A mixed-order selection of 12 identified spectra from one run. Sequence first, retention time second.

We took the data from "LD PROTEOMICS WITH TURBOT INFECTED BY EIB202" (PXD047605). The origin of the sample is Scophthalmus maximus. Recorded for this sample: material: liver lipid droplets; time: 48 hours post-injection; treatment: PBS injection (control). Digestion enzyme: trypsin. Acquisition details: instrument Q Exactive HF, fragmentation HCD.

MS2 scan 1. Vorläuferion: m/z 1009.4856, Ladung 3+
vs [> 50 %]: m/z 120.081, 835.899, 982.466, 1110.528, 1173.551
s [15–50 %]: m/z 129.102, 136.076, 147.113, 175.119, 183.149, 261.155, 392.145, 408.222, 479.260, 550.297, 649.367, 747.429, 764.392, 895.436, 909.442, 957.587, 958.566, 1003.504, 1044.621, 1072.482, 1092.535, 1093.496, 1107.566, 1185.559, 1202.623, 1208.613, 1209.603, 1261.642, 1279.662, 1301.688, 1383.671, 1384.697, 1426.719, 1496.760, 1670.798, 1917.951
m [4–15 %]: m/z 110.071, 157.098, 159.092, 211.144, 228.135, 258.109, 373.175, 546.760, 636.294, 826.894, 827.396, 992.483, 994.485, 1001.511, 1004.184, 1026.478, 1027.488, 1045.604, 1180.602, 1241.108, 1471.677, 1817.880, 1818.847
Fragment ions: y1 = 147.113 | y2 = 261.155 | y3 = 408.222 | y4 = 479.260 | y5 = 550.297 | y6 = 649.367 | y7 = 764.392 | y8 = 895.436 | y9 = 982.466 | y10 = 1110.528 | y11 = 1209.603 | y13 = 1471.677 | y16 = 1818.847 | b2 = 157.098 | b4 = 373.175 | b9 = 994.485 | b10 = 1107.566 | b11 = 1208.613 | b12 = 1279.662 | b13 = 1426.719 | b15 = 1670.798 | b15 2+ = 835.899 | b16 = 1817.880 | b16 2+ = 909.442 | b25 2+ = 1383.671 | y10-H2O = 1092.535 | y10-NH3 = 1093.496 | y10-H2O 2+ = 546.760 | b12-H2O = 1261.642 | b15-H2O 2+ = 826.894 | a2 = 129.102 | int VQ = 228.135 | int FED = 392.145 | imm H = 110.071 | imm F = 120.081 | b15-H2O 2+ isotope = 827.396
Candidates:
1. VGTDLLEEHITAFEDFVQSMDVAAFNK	99%
RT (min): 86.3

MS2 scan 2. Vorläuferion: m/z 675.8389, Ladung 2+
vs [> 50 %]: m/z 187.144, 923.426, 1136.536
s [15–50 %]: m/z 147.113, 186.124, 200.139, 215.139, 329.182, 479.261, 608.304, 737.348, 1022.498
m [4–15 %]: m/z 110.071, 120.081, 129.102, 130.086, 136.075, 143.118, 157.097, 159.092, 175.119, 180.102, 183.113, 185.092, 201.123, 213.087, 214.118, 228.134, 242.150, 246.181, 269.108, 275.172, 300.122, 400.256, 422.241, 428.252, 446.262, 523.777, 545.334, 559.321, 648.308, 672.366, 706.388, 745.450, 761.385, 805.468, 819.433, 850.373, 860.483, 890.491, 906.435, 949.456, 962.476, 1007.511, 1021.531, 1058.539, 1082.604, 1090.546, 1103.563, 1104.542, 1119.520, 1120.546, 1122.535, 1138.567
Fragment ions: y1 = 147.113 | y2 = 275.172 | y3 = 422.241 | y4 = 479.261 | y5 = 608.304 | y6 = 737.348 | y7 = 923.426 | y8 = 1022.498 | y9 = 1136.536 | b2 = 215.139 | b3 = 329.182 | b4 = 428.252 | y1-H2O = 129.102 | y1-NH3 = 130.086 | y9-NH3 = 1119.520 | a2 = 187.144 | a4 = 400.256 | int NV-CO = 186.124 | int LN-CO = 200.139 | int NV = 214.118 | int LN = 228.134 | imm F = 120.081 | imm W = 159.092
Candidates:
1. TLNVWEEGFQK	99%
RT (min): 42.6

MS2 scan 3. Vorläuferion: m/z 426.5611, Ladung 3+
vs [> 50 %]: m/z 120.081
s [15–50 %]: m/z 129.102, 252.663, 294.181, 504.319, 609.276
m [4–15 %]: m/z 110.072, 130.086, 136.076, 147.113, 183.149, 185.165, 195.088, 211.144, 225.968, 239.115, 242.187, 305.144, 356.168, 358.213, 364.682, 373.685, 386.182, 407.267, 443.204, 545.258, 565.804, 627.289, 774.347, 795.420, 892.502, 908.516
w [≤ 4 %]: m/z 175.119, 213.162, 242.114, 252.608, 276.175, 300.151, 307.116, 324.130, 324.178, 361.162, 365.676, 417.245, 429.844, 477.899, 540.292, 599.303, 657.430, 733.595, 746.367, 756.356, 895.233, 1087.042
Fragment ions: y1 = 147.113 | y2 = 294.181 | y3 = 407.267 | y4 = 504.319 | y4 2+ = 252.663 | y8 = 892.502 | y10 2+ = 565.804 | b3 = 386.182 | b4 = 443.204 | b6 = 627.289 | y1-H2O = 129.102 | y1-NH3 = 130.086 | b6-H2O = 609.276 | b6-H2O 2+ = 305.144 | int PL-CO = 183.149 | int HG = 195.088 | int PL = 211.144 | int TH = 239.115 | int GPS = 242.114 | int FPL = 358.213 | imm H = 110.072 | imm F = 120.081
Candidates:
1. FTHGPSFPLFK	99%
RT (min): 43.3

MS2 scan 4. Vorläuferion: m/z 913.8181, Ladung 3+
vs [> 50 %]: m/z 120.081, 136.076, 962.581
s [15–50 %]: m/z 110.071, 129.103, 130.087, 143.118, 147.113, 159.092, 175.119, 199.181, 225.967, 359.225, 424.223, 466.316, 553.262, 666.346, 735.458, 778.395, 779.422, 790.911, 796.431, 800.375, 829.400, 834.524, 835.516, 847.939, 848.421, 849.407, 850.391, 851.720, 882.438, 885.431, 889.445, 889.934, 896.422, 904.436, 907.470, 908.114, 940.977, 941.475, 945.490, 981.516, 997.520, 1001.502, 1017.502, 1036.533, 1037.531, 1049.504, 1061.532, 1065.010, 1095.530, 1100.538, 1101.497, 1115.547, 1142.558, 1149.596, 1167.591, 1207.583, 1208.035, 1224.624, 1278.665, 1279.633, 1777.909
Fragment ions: y1 = 147.113 | y3 = 424.223 | y4 = 553.262 | y5 = 666.346 | y6 = 779.422 | y8 = 1036.533 | y9 = 1149.596 | y10 = 1278.665 | y15 = 1777.909 | y15 2+ = 889.445 | b4 = 466.316 | b7 = 735.458 | b8 = 834.524 | b9 = 962.581 | y1-H2O = 129.103 | y1-NH3 = 130.087 | b2-NH3 2+ = 120.081 | b7-H2O 2+ = 359.225 | imm Y = 136.076 | y8 isotope = 1037.531
Candidates:
1. RVPLPTAVQPTETAELEQLLENYK	90%
RT (min): 73.8

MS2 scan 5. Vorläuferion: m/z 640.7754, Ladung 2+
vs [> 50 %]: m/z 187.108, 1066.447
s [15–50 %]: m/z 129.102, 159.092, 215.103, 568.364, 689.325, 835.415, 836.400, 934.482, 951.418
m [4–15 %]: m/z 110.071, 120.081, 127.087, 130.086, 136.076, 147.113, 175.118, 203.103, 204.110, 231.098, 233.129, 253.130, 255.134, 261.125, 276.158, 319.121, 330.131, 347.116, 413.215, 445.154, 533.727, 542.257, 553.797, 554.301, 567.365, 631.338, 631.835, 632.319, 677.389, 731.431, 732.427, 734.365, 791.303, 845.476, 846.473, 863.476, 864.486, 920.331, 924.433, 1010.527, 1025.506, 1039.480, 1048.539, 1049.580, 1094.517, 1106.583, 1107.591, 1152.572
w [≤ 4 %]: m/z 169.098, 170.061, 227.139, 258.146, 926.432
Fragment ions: y1 = 147.113 | y2 = 276.158 | y3 = 413.215 | y4 = 542.257 | y5 = 689.325 | y6 = 836.400 | y7 = 951.418 | y8 = 1066.447 | y8 2+ = 533.727 | b2 = 215.103 | b3 = 330.131 | b4 = 445.154 | y1-H2O = 129.102 | y1-NH3 = 130.086 | y2-H2O = 258.146 | a2 = 187.108 | imm H = 110.071 | imm F = 120.081
Candidates:
1. DVDDFFEHEK	99%
Probably co-isolated: WC[Carbamidomethyl]VTSETELR (2+), giving y1 = 175.118 | b2 = 347.116 | y6 = 734.365 | y7 = 835.415 | y8 = 934.482 | y9 = 1094.517
RT (min): 30.2

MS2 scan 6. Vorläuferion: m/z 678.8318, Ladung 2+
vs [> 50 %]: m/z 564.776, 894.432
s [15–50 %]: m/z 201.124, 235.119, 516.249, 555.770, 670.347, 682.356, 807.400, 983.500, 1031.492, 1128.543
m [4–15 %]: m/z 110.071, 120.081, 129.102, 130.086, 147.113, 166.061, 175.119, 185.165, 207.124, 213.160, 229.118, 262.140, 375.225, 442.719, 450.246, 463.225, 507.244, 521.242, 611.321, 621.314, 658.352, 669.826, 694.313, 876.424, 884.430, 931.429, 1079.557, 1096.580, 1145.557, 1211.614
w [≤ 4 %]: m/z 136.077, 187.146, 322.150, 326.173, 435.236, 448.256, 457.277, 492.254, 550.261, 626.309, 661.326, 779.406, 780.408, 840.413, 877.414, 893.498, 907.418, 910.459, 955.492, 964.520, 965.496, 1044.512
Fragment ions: y1 = 175.119 | y3 = 450.246 | y5 = 694.313 | y6 = 807.400 | y7 = 894.432 | y8 = 1031.492 | y8 2+ = 516.249 | y9 = 1128.543 | y9 2+ = 564.776 | y10 2+ = 621.314 | b2 = 229.118 | b3 = 326.173 | b4 = 463.225 | b5 = 550.261 | b8 = 907.418 | y7-H2O = 876.424 | y8-H2O 2+ = 507.244 | y9-H2O 2+ = 555.770 | a2 = 201.124 | a4 = 435.236 | precursor-H2O 2+ = 669.826 | int PH-CO = 207.124 | int PH = 235.119 | int PHS = 322.150 | imm H = 110.071 | imm F = 120.081
Candidates:
1. DLPHSLEDFQR	99%
Probably co-isolated: VLTLDNMNPNVK (2+), giving y1 = 147.113 | b2 = 213.160 | y4 = 457.277 | y8 = 931.429 | y9 = 1044.512 | y10 = 1145.557 | b11 = 1211.614
RT (min): 35.2

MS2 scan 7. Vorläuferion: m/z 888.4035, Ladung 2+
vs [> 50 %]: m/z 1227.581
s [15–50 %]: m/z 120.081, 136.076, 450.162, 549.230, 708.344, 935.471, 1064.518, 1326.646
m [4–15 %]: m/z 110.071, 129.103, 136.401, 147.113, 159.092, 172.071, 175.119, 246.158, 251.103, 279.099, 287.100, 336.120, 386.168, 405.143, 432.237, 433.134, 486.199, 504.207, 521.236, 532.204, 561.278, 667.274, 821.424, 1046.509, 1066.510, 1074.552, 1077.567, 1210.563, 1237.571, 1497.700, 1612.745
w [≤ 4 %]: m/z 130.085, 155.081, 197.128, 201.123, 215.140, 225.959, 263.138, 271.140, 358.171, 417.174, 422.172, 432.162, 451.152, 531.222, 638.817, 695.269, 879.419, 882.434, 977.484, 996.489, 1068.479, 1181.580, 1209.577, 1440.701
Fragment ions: y1 = 175.119 | y2 = 246.158 | y3 = 432.237 | y4 = 561.278 | y5 = 708.344 | y6 = 821.424 | y7 = 935.471 | y8 = 1064.518 | y9 = 1227.581 | y10 = 1326.646 | y11 = 1440.701 | y12 = 1497.700 | y13 = 1612.745 | b2 = 279.099 | b3 = 336.120 | b4 = 450.162 | b5 = 549.230 | b9 = 1068.479 | y8-H2O = 1046.509 | y9-H2O = 1209.577 | y9-NH3 = 1210.563 | b4-NH3 = 433.134 | b5-H2O = 531.222 | b5-NH3 = 532.204 | b6-NH3 = 695.269 | a2 = 251.103 | a5 = 521.236 | int GN = 172.071 | int VY = 263.138 | int GNV = 271.140 | int DGN = 287.100 | int DGNV = 386.168 | imm F = 120.081 | imm Y = 136.076 | imm W = 159.092
Candidates:
1. YDGNVYENLFEWAR	99%
RT (min): 72.0

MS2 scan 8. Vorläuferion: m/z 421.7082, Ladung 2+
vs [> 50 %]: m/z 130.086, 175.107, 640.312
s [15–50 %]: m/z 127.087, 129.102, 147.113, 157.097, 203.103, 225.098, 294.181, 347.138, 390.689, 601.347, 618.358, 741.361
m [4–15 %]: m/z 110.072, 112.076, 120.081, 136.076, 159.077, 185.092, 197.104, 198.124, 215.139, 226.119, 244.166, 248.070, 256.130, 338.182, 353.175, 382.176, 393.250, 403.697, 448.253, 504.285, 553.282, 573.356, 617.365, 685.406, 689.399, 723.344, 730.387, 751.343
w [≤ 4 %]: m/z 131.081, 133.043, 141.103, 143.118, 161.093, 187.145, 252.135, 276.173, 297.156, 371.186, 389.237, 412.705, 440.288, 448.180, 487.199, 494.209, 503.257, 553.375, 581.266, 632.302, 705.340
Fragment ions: y1 = 147.113 | y2 = 294.181 | y3 = 393.250 | y4 = 553.282 | y5 = 640.312 | y6 = 741.361 | y6 2+ = 371.186 | b2 = 203.103 | y1-H2O = 129.102 | y1-NH3 = 130.086 | y2-H2O = 276.173 | y6-H2O = 723.344 | b2-H2O = 185.092 | a2 = 175.107 | precursor-H2O 2+ = 412.705 | int SC[Carbamidomethyl] = 248.070 | int SC[Carbamidomethyl]V = 347.138 | int SC[Carbamidomethyl]VF = 494.209 | imm F = 120.081 | imm C(cam) = 133.043
Candidates:
1. TTSC[Carbamidomethyl]VFK	99%
RT (min): 8.8

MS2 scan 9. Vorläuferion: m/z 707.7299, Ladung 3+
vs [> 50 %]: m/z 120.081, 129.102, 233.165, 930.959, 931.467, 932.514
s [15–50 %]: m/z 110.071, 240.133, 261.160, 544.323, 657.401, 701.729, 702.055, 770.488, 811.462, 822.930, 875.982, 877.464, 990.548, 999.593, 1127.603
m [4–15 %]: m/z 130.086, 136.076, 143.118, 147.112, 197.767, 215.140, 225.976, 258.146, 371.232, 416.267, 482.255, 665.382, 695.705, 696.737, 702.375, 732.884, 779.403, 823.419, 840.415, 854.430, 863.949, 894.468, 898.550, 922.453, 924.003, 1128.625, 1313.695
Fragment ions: y4 = 416.267 | y5 = 544.323 | y6 = 657.401 | y7 = 770.488 | y8 = 898.550 | y9 = 999.593 | y15 2+ = 811.462 | y16 2+ = 875.982 | y17 2+ = 932.514 | b2 = 258.146 | b3 = 371.232 | b13 2+ = 732.884 | y17-NH3 2+ = 924.003 | b2-H2O = 240.133 | b4-H2O = 482.255 | b8-H2O = 854.430 | precursor-H2O 3+ = 701.729 | precursor-NH3 3+ = 702.055 | imm H = 110.071
Candidates:
1. EKLEGEVSHLTQLLQGALR	99%
RT (min): 66.8

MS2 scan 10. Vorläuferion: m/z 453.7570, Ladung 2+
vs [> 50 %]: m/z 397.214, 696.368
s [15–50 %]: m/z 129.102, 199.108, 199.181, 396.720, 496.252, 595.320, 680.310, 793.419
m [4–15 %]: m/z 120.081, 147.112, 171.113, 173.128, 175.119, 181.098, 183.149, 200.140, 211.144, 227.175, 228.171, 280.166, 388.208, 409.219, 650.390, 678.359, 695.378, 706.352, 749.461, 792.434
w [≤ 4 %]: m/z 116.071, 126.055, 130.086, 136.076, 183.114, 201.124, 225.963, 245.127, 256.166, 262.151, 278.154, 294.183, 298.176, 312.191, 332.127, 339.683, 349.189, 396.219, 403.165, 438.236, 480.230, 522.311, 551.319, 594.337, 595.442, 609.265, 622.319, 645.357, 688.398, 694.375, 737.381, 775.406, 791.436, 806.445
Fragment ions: y1 = 175.119 | y2 = 262.151 | y3 = 409.219 | y4 = 496.252 | y5 = 595.320 | y6 = 696.368 | y7 = 793.419 | y7 2+ = 397.214 | b2 = 211.144 | b3 = 312.191 | b6 = 645.357 | y2-NH3 = 245.127 | y6-H2O = 678.359 | y6-H2O 2+ = 339.683 | y7-H2O = 775.406 | y7-H2O 2+ = 388.208 | b3-H2O = 294.183 | a2 = 183.149 | int PT-CO = 171.113 | int TV-CO = 173.128 | int PT-H2O = 181.098 | int TV-H2O = 183.114 | int PT = 199.108 | int TV = 201.124 | int PTV-H2O = 280.166 | int PTV = 298.176 | imm F = 120.081
Candidates:
1. IPTVSFSR	99%
RT (min): 28.0

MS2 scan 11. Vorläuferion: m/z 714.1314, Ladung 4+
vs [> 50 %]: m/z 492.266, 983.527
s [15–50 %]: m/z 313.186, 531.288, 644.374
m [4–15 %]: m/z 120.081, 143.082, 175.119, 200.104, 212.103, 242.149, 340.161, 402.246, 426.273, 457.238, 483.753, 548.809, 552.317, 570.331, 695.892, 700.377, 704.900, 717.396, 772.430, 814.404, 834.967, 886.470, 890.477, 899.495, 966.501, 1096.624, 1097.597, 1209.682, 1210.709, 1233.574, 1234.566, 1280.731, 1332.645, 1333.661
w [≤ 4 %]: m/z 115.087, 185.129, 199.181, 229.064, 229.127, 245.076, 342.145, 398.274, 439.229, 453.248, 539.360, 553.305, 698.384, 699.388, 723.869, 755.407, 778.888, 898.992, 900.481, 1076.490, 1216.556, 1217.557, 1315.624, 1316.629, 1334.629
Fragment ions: y1 = 175.119 | y3 = 402.246 | y4 = 531.288 | y5 = 644.374 | y6 = 772.430 | y7 = 886.470 | y8 = 983.527 | y8 2+ = 492.266 | y9 2+ = 548.809 | y11 = 1280.731 | y12 2+ = 704.900 | b2 = 143.082 | b3 = 242.149 | b5 = 457.238 | b6 = 570.331 | b7 = 717.396 | b12 = 1233.574 | b13 = 1332.645 | y6-NH3 = 755.407 | y8-NH3 = 966.501 | y8-NH3 2+ = 483.753 | y12-H2O 2+ = 695.892 | b5-H2O = 439.229 | b6-H2O = 552.317 | b7-H2O = 699.388 | b8-NH3 = 814.404 | b12-NH3 = 1216.556 | b13-NH3 = 1315.624 | a2 = 115.087 | int AL = 185.129 | int QA = 200.104 | int PN = 212.103 | int DE = 245.076 | int IQA = 313.186 | int PNQ = 340.161 | int IQAL = 426.273 | int LPNQ = 453.248 | imm F = 120.081 | b12-NH3 isotope = 1217.557 | b13-NH3 isotope = 1316.629
Candidates:
1. AAVNTLFNGTDEVIQALLPNQLENIR	99%
RT (min): 84.6

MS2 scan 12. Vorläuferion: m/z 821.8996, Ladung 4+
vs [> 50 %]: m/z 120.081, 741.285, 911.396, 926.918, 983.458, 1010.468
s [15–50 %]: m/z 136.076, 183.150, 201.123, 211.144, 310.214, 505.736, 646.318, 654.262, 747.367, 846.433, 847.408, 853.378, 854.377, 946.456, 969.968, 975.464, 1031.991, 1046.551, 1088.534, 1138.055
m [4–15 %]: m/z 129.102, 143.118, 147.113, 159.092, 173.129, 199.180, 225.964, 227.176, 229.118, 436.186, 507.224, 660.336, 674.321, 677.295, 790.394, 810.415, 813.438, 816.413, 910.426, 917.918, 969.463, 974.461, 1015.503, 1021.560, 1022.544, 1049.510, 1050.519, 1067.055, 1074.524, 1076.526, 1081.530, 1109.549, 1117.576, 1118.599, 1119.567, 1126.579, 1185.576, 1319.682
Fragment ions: y1 = 147.113 | y3 = 436.186 | y4 = 507.224 | y5 = 654.262 | y6 = 741.285 | y7 = 854.377 | y8 = 911.396 | y9 = 1010.468 | y9 2+ = 505.736 | y10 = 1109.549 | y12 = 1319.682 | y12 2+ = 660.336 | y18 2+ = 1050.519 | b2 = 229.118 | b10 = 1185.576 | b14 2+ = 853.378 | b15 2+ = 926.918 | b16 2+ = 983.458 | b17 2+ = 1031.991 | b18 2+ = 1088.534 | b19 2+ = 1138.055 | y1-H2O = 129.102 | y6-CH4SO = 677.295 | y15-NH3 2+ = 846.433 | b15-H2O 2+ = 917.918 | b16-H2O 2+ = 974.461 | a2 = 201.123 | int IP-CO = 183.150 | int IP = 211.144 | int PLV = 310.214 | imm F = 120.081
Candidates:
1. DLDQNKDDKLDFEEFIPLVVGLSM[Oxidation]AC[Carbamidomethyl]EK	99%
RT (min): 82.7